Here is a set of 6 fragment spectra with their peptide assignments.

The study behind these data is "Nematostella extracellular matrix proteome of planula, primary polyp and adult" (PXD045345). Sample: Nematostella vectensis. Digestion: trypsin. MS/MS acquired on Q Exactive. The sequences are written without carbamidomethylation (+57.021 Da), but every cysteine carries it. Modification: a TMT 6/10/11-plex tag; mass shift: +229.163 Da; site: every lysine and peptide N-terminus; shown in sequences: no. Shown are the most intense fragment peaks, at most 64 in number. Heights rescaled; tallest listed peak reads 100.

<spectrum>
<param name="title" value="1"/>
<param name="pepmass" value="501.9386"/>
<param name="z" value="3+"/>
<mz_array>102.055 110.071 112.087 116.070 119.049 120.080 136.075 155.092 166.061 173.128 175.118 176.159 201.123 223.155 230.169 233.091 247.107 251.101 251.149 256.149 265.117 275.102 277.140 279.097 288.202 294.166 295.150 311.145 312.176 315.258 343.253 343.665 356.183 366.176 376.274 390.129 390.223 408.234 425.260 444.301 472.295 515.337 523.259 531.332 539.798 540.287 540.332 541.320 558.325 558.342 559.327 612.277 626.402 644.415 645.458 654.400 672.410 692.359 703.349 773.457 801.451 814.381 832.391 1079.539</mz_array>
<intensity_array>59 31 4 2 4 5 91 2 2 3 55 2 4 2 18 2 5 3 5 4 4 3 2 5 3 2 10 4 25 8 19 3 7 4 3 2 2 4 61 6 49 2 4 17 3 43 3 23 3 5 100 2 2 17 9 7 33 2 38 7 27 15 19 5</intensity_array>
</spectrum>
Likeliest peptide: IESLEYDLHR (high, 99%)
Peaks accounted for:
* 102.055 = imm. E
* 110.071 = imm. H
* 112.087 = imm. R-17
* 136.075 = imm. Y
* 173.128 = int(SL-28)
* 175.118 = y1
* 201.123 = int(SL)
* 223.155 = int(LH-28)
* 230.169 = whole tag
* 251.101 = int(YD-28)
* 251.149 = int(LH)
* 279.097 = int(YD)
* 294.166 = y2-18
* 295.150 = y2-17
* 312.176 = y2
* 315.258 = a1
* 343.253 = b1
* 343.665 = y5-17(2+)
* 366.176 = int(DLH)
* 408.234 = y3-17
* 425.260 = y3
* 444.301 = a2
* 472.295 = b2
* 523.259 = y4-17
* 531.332 = a3
* 540.287 = y4
* 541.320 = b3-18
* 559.327 = b3
* 644.415 = a4
* 654.400 = b4-18
* 672.410 = b4
* 703.349 = y5
* 773.457 = a5
* 801.451 = b5
* 814.381 = y6-18
* 832.391 = y6
* 1079.539 = b7

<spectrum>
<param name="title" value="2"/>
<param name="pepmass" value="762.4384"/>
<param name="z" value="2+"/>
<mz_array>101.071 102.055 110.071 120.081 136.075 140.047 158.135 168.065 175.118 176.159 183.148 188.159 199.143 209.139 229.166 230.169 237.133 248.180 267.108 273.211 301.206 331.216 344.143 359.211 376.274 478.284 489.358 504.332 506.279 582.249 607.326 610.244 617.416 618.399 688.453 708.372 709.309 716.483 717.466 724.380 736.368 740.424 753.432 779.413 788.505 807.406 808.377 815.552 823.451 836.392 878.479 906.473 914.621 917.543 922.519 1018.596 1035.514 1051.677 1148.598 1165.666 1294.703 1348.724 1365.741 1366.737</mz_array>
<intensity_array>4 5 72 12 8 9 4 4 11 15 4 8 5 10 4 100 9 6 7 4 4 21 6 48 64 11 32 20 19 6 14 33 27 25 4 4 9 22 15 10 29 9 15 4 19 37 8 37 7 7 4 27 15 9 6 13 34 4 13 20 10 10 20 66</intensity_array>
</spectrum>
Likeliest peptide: EFTEAVELK (high, 99%)
Peaks accounted for:
* 102.055 = imm. E
* 120.081 = imm. F
* 230.169 = whole tag
* 331.216 = a1
* 359.211 = b1
* 376.274 = y1
* 478.284 = a2
* 489.358 = y2
* 506.279 = b2
* 607.326 = b3
* 618.399 = y3
* 708.372 = a4
* 717.466 = y4
* 736.368 = b4
* 753.432 = parent-18(2+)
* 779.413 = a5
* 788.505 = y5
* 807.406 = b5
* 878.479 = a6
* 906.473 = b6
* 917.543 = y6
* 1018.596 = y7
* 1035.514 = b7
* 1148.598 = b8
* 1165.666 = y8

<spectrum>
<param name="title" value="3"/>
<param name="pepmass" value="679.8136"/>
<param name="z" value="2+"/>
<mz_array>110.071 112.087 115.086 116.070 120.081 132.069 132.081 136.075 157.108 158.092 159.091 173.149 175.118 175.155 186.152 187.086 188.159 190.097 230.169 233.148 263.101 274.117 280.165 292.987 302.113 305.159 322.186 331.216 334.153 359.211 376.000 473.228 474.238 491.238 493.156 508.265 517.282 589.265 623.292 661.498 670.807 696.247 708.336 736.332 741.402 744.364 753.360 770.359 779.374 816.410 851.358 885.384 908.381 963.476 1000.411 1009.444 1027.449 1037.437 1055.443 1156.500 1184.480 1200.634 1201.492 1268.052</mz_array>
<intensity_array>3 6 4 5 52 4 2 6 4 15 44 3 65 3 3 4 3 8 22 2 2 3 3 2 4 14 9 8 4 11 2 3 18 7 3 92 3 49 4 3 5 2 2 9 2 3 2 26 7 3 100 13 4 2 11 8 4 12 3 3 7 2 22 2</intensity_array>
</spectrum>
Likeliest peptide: EDDFDWFR (high, 99%)
Peaks accounted for:
* 112.087 = imm. R-17
* 120.081 = imm. F
* 157.108 = y1-18
* 158.092 = y1-17
* 159.091 = imm. W
* 175.118 = y1
* 230.169 = whole tag
* 263.101 = int(DF)
* 274.117 = int(DW-28)
* 302.113 = int(DW)
* 305.159 = y2-17
* 322.186 = y2
* 331.216 = a1
* 334.153 = int(WF)
* 359.211 = b1
* 474.238 = b2
* 491.238 = y3-17
* 493.156 = int(DDFD)
* 508.265 = y3
* 589.265 = b3
* 623.292 = y4
* 670.807 = parent-18(2+)
* 708.336 = a4
* 736.332 = b4
* 770.359 = y5
* 851.358 = b5
* 885.384 = y6
* 1000.411 = y7
* 1009.444 = a6
* 1037.437 = b6

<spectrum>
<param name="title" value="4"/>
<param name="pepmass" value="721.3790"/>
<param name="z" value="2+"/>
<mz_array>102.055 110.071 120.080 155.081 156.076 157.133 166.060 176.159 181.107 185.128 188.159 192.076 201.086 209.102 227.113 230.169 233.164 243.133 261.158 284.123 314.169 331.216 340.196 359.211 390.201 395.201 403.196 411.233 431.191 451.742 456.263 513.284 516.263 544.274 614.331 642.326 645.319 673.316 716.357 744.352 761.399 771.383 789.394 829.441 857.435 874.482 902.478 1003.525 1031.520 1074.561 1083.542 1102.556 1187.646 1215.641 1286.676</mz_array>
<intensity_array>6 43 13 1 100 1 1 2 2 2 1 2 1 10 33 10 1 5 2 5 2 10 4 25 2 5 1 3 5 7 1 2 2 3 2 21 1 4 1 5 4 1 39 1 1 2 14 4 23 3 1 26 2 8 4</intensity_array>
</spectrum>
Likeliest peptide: EPGEFLEALAH (high, 99%)
Peaks accounted for:
* 102.055 = imm. E
* 110.071 = imm. H
* 120.080 = imm. F
* 155.081 = int(PG)
* 156.076 = y1
* 157.133 = int(AL-28)
* 185.128 = int(AL)
* 201.086 = int(EA)
* 209.102 = y2-18
* 227.113 = y2
* 230.169 = whole tag
* 233.164 = int(FL-28)
* 243.133 = int(LE)
* 261.158 = int(FL)
* 284.123 = int(PGE)
* 314.169 = int(LEA)
* 331.216 = a1
* 340.196 = y3
* 359.211 = b1
* 390.201 = int(EFL)
* 411.233 = y4
* 431.191 = int(PGEF)
* 456.263 = b2
* 513.284 = b3
* 544.274 = int(PGEFL)
* 614.331 = a4
* 642.326 = b4
* 673.316 = int(PGEFLE)
* 761.399 = a5
* 771.383 = b5-18
* 789.394 = b5
* 874.482 = a6
* 902.478 = b6
* 1003.525 = a7
* 1031.520 = b7
* 1074.561 = a8
* 1083.542 = y10
* 1102.556 = b8
* 1187.646 = a9
* 1215.641 = b9
* 1286.676 = b10

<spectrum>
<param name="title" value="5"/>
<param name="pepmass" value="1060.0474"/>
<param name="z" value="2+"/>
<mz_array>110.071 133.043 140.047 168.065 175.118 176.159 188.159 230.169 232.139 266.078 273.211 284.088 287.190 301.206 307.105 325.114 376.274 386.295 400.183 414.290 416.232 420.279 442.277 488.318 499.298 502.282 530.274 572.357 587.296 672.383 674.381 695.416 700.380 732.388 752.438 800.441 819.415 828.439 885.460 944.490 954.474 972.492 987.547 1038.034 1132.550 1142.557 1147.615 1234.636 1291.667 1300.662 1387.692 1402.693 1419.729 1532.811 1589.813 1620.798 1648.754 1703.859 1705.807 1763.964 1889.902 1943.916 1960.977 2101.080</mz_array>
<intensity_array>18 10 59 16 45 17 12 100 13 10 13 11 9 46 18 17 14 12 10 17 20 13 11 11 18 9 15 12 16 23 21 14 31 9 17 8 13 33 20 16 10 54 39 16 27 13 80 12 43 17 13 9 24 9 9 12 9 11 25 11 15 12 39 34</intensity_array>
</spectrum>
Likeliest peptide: AIGTCSPTDIAEGEVITR (high, 99%)
Peaks accounted for:
* 133.043 = imm. C(cam)
* 175.118 = y1
* 230.169 = whole tag
* 273.211 = a1
* 301.206 = b1
* 386.295 = a2
* 414.290 = b2
* 488.318 = y4
* 572.357 = b4
* 674.381 = y6
* 732.388 = b5
* 819.415 = b6
* 987.547 = y9
* 1132.550 = b9
* 1300.662 = y12
* 1387.692 = y13
* 1648.754 = y15
* 1705.807 = y16

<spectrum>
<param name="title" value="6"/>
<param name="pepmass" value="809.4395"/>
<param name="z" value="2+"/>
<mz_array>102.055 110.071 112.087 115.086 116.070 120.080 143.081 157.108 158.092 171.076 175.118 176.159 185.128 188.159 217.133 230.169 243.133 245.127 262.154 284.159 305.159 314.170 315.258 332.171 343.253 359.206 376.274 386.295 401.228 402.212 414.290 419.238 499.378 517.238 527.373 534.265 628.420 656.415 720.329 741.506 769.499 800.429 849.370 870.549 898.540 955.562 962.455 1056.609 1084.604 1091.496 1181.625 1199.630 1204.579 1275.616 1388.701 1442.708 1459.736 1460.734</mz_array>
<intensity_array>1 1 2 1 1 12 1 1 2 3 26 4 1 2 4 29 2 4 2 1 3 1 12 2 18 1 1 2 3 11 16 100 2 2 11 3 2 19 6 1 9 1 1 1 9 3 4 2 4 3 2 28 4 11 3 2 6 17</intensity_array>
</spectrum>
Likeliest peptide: IALELEGEDPFR (high, 99%)
Peaks accounted for:
* 102.055 = imm. E
* 112.087 = imm. R-17
* 120.080 = imm. F
* 157.108 = y1-18
* 158.092 = y1-17
* 175.118 = y1
* 185.128 = int(AL)
* 217.133 = int(PF-28)
* 230.169 = whole tag
* 243.133 = int(LE)
* 245.127 = int(PF)
* 305.159 = y2-17
* 314.170 = int(ALE)
* 315.258 = a1
* 343.253 = b1
* 386.295 = a2
* 401.228 = y3-18
* 402.212 = y3-17
* 414.290 = b2
* 419.238 = y3
* 499.378 = a3
* 517.238 = y4-17
* 527.373 = b3
* 534.265 = y4
* 628.420 = a4
* 656.415 = b4
* 720.329 = y6
* 741.506 = a5
* 769.499 = b5
* 800.429 = parent-18(2+)
* 849.370 = y7
* 870.549 = a6
* 898.540 = b6
* 955.562 = b7
* 962.455 = y8
* 1056.609 = a8
* 1084.604 = b8
* 1091.496 = y9
* 1181.625 = b9-18
* 1199.630 = b9
* 1204.579 = y10
* 1275.616 = y11